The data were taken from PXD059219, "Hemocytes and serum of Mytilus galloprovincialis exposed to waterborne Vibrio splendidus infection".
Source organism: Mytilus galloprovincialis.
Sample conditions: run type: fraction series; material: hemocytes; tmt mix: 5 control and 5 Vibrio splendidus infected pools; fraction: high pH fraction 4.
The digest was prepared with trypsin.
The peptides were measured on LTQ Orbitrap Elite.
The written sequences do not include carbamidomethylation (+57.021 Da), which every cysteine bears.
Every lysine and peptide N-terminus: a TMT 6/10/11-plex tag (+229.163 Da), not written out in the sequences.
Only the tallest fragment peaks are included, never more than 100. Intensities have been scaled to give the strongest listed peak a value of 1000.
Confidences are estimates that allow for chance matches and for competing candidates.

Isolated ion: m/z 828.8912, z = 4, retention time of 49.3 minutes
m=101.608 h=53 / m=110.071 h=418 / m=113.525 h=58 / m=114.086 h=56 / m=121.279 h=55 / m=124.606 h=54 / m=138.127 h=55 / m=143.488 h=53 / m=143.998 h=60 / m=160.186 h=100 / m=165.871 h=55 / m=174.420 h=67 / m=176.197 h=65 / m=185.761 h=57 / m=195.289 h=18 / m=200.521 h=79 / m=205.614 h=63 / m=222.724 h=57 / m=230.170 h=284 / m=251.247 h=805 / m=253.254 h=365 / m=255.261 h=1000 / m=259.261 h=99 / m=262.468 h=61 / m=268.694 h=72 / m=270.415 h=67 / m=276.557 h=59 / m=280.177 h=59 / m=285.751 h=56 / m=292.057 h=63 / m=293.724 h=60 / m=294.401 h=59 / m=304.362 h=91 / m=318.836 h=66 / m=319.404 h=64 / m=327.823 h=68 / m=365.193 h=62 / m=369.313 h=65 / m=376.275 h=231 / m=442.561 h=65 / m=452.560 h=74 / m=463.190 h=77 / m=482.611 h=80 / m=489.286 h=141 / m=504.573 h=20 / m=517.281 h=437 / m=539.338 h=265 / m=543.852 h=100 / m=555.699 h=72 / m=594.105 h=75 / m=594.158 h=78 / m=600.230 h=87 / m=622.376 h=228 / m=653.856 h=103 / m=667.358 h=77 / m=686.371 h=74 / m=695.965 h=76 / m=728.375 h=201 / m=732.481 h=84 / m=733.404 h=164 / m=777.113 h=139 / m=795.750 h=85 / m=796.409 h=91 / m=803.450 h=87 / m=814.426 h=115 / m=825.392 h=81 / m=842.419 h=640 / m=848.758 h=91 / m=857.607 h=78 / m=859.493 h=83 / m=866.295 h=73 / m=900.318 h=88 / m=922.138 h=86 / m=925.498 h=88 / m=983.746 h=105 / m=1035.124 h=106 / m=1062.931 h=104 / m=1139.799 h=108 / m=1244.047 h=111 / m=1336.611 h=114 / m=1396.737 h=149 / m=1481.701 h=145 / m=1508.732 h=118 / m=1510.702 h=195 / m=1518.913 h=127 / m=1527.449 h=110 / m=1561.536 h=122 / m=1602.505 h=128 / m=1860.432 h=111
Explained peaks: 376.275 y1; 539.338 y2; 686.371 y3; 814.426 y4; 517.281 b3; 728.375 b5; 842.419 b6; 1336.611 b10; 622.376 y3-CH4SO; 825.392 b6-NH3; 489.286 a3; 110.071 immonium H; 230.170 cleaved tag
Peptide candidates:
1. TGEPNNHQNDKGQGENCCQM(+15.99)YK - fairly high, 90%
PTMs: oxidation on M20; Chemical formula: C126[13C]12H217N38[15N]3O47S3; Monoisotopic mass: 3311.5326 Da; Precursor error: +0.9 ppm; Matched intensity: 28%; Protein match: C-type lectin domain-containing protein (MGAL_10B066371, A0A8B6DQ42); Organism: Mytilus galloprovincialis; Precursor neutral mass: 3311.536 Da; Residues the ladder does not order: T1-E3, P4-N5, H7-D10, K11-C18